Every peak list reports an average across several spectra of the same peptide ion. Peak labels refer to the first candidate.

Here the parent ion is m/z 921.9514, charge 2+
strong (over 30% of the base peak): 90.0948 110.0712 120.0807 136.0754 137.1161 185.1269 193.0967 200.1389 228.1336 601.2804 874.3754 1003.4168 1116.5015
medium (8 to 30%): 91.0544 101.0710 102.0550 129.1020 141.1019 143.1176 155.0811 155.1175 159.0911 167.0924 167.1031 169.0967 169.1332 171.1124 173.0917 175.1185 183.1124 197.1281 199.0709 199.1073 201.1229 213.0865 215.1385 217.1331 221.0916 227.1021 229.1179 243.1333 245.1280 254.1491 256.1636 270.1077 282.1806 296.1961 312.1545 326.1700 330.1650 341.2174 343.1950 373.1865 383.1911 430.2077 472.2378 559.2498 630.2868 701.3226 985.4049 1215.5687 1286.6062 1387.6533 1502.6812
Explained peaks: 200.1389 = a2, 874.3754 = y8, 185.1269 = y1, 601.2804 = y5, 1116.5015 = y10, 228.1336 = b2, 1003.4168 = y9, 1215.5687 = y11, 341.2174 = b3, 343.1950 = y3, 472.2378 = y4, 312.1545 = int LDT-H2O, 1286.6062 = y12, 102.0550 = imm. E, 330.1650 = int LDT, 985.4049 = y9-H2O, 1387.6533 = y13, 1502.6812 = y14, 256.1636 = y2, 326.1700 = y3-NH3
Best match: NLLDTAVLEGTDEESAR(+10) - 0.99
Modifications: a heavy SILAC label on R17
Monoisotopic mass: 1841.8882 Da
Share of listed intensity explained: 41%
Bond coverage: 13 of 16
Protein's organism: Escherichia coli
Order not shown by the fragments: N1-L2, G10-D12

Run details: Organism: Escherichia coli. Fragmentation was done with HCD.